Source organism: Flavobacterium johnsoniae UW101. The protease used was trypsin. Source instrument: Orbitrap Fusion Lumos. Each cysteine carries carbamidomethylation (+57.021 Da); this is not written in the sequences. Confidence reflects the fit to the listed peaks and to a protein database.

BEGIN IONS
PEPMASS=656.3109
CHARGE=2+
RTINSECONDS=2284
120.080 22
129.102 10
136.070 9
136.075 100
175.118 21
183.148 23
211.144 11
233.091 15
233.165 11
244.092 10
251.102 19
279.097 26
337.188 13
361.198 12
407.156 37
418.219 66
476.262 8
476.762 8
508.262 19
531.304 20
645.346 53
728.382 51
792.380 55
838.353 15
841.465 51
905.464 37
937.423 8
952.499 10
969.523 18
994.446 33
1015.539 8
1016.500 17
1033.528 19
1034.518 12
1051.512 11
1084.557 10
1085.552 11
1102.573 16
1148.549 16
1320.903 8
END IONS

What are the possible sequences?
{"YDQLM(+15.99)NLGWR": "almost certain"}

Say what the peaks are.
136.075 (Imm-Y), 175.118 (y1+), 244.092 (internal DQ), 251.102 (a2+), 279.097 (b2+), 361.198 (y2+), 407.156 (b3+), 418.219 (y3+), 531.304 (y4+), 645.346 (y5+), 728.382 (y6-CH4SO+), 792.380 (y6+), 841.465 (y7-CH4SO+), 905.464 (y7+), 969.523 (y8-CH4SO+), 1016.500 (y8-NH3+), 1033.528 (y8+), 1084.557 (y9-CH4SO+), 1085.552 (y9-CH4SO+ isotope), 1148.549 (y9+)